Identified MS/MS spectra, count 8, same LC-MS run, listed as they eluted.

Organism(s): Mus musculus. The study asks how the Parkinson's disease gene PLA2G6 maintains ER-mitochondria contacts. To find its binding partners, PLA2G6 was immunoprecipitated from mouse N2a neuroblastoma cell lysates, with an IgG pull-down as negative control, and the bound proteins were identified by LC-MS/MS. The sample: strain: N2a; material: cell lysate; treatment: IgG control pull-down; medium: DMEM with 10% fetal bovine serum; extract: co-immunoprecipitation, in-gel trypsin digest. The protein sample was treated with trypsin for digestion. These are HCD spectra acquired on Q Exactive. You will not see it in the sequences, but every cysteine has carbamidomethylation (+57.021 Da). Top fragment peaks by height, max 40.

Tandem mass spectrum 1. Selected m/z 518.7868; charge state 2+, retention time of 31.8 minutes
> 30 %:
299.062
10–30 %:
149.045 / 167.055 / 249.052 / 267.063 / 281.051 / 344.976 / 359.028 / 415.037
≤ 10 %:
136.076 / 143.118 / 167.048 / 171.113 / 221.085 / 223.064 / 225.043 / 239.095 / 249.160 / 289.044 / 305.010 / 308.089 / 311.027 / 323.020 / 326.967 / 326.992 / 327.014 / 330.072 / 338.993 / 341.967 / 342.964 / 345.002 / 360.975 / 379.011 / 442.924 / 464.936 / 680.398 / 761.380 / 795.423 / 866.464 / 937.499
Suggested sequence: VAADTFTALK, probability 90%
PTMs: none | Order taken from the database: T5-K10
Annotated peaks: 143.118 is a2+; 171.113 is b2+; 680.398 is y6+; 795.423 is y7+; 866.464 is y8+; 937.499 is y9+

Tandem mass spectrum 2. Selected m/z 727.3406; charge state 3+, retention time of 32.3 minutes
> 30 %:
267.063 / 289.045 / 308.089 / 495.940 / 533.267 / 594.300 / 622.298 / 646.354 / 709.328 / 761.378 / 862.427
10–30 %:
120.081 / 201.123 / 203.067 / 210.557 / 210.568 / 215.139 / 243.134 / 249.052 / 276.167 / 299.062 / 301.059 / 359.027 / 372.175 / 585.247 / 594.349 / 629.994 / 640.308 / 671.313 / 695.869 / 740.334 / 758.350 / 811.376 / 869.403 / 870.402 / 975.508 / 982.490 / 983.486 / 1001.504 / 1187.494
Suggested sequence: SLHGEFSASDSSLTDIQETR, probability 90%
PTMs: none | Order taken from the database: S1-L2, H3-F6, A8-S12, Q17-E18, T19-R20
Annotated peaks: 120.081 is imm. F; 201.123 is b2+; 276.167 is y2+; 533.267 is y4+; 646.354 is y5+; 671.313 is b6+; 740.334 is b7-H2O+; 758.350 is b7+; 761.378 is y6+; 811.376 is b8-H2O+; 862.427 is y7+; 975.508 is y8+; 1187.494 is b12-H2O+

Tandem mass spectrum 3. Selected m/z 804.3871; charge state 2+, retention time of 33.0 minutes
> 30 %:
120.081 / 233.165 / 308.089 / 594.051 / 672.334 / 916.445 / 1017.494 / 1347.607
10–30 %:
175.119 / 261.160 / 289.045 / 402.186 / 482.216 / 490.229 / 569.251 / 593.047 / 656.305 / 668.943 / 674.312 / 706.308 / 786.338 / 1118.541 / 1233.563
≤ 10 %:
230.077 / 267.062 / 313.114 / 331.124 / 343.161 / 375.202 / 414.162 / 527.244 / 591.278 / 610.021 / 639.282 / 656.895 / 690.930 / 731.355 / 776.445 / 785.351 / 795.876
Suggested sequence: FLNDTTLPHSCFR, probability 99%
PTMs: only the fixed ones | Order taken from the database: F1-L2, C11-F12
Annotated peaks: 120.081 is imm. F; 175.119 is y1+; 230.077 is ND internal; 233.165 is a2+; 261.160 is b2+; 313.114 is NDT-H2O internal; 331.124 is NDT internal; 343.161 is LND internal; 375.202 is b3+; 402.186 is y6++; 482.216 is y3+; 490.229 is b4+; 569.251 is y4+; 591.278 is b5+; 674.312 is y11++; 706.308 is y5+; 785.351 is y6-H2O+; 786.338 is y6-NH3+; 795.876 is precursor-NH3++; 916.445 is y7+; 1017.494 is y8+; 1118.541 is y9+; 1233.563 is y10+; 1347.607 is y11+

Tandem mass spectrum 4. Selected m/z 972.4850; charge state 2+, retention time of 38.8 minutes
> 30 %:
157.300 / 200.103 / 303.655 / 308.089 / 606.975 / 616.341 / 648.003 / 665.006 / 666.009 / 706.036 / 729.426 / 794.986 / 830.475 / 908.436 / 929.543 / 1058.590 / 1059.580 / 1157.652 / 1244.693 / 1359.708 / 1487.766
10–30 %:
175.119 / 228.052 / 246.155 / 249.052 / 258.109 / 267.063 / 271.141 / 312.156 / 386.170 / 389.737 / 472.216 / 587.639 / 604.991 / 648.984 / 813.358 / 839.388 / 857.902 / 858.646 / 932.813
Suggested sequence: AQAGEQDSVEVTLGLEAAR, probability 99%
PTMs: none | Order taken from the database: A1-Q2, G4-E5, G14-A17
Annotated peaks: 175.119 is y1+; 200.103 is b2+; 246.155 is y2+; 258.109 is EQ internal; 271.141 is b3+; 386.170 is QAGE internal; 616.341 is y6+; 729.426 is y7+; 830.475 is y8+; 929.543 is y9+; 1058.590 is y10+; 1157.652 is y11+; 1244.693 is y12+; 1359.708 is y13+; 1487.766 is y14+

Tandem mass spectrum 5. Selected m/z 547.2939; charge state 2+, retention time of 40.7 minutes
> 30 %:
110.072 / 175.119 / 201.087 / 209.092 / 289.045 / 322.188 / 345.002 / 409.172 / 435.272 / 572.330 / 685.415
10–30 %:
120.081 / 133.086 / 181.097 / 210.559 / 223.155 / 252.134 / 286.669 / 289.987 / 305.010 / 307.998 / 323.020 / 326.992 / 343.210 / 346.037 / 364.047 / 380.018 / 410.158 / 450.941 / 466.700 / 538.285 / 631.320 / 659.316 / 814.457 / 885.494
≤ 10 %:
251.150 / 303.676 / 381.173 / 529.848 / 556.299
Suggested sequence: [-17.0265]-QPAELHLFR, probability 99%
PTMs: cyclisation to pyroglutamate on the N-terminus | Order taken from the database: Q1-P2
Annotated peaks: 110.072 is imm. H; 120.081 is imm. F; 175.119 is y1+; 181.097 is a2+; 201.087 is AE internal; 209.092 is b2+; 223.155 is LH-CO internal; 251.150 is LH internal; 252.134 is a3+; 286.669 is y4++; 322.188 is y2+; 343.210 is y5++; 409.172 is b4+; 435.272 is y3+; 538.285 is precursor-H2O++; 572.330 is y4+; 631.320 is a6+; 659.316 is b6+; 685.415 is y5+; 814.457 is y6+; 885.494 is y7+

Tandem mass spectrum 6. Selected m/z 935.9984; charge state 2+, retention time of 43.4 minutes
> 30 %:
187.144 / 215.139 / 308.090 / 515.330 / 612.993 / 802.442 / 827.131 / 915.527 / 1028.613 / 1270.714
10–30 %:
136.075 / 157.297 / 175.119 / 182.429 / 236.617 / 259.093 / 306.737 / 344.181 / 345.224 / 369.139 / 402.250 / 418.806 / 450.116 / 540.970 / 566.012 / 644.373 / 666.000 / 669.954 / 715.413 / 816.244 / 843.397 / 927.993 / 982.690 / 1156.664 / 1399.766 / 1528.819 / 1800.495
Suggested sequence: TLEEQNQLLSAELGGLR, probability 99%
PTMs: none | Order taken from the database: T1-L2, E4-Q5, G15-L16
Annotated peaks: 175.119 is y1+; 187.144 is a2+; 215.139 is b2+; 259.093 is EE internal; 344.181 is b3+; 345.224 is y3+; 402.250 is y4+; 515.330 is y5+; 644.373 is y6+; 715.413 is y7+; 802.442 is y8+; 915.527 is y9+; 1028.613 is y10+; 1156.664 is y11+; 1270.714 is y12+

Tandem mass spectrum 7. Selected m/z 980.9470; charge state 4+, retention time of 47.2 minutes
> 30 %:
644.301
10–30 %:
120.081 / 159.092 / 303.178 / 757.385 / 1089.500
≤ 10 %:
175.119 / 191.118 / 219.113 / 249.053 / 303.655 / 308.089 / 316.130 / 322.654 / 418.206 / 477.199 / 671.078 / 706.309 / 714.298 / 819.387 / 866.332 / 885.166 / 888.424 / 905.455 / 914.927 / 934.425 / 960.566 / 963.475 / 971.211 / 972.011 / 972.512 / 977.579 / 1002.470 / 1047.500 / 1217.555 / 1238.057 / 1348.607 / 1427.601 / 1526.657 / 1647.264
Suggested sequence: AFEETQIDIPGGGSHGGSSMSLWEVMQSNMIPEDQR, probability 90%
PTMs: none | Order taken from the database: A1-F2, T5-Q6, P10-V25, P32-E33
Annotated peaks: 120.081 is imm. F; 159.092 is imm. W; 175.119 is y1+; 191.118 is a2+; 219.113 is b2+; 303.178 is y2+; 316.130 is WE internal; 322.654 is y5++; 418.206 is y3+; 477.199 is b4+; 644.301 is y5+; 706.309 is b6+; 757.385 is y6+; 819.387 is b7+; 888.424 is y7+; 934.425 is b8+; 1002.470 is y8+; 1047.500 is b9+; 1089.500 is y9+; 1217.555 is y10+; 1348.607 is y11+

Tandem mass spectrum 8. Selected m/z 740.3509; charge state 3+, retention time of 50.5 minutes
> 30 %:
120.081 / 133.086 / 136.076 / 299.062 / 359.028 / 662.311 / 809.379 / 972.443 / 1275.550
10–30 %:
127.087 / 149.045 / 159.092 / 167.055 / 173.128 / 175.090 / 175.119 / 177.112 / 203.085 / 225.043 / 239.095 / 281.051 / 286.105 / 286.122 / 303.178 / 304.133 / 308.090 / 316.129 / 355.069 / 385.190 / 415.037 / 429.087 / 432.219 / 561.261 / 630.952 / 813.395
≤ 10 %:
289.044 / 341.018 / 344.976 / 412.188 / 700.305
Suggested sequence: AMTVWELISSEYFTEEQR, probability 99%
PTMs: none | Order taken from the database: A1-M2, V4-I8, S9-E11
Annotated peaks: 120.081 is imm. F; 136.076 is imm. Y; 159.092 is imm. W; 175.090 is a2+; 175.119 is y1+; 203.085 is b2+; 286.122 is b3-H2O+; 303.178 is y2+; 304.133 is b3+; 316.129 is WE internal; 385.190 is b4-H2O+; 412.188 is YFT internal; 432.219 is y3+; 561.261 is y4+; 662.311 is y5+; 809.379 is y6+; 813.395 is b7-H2O+; 972.443 is y7+; 1275.550 is y10+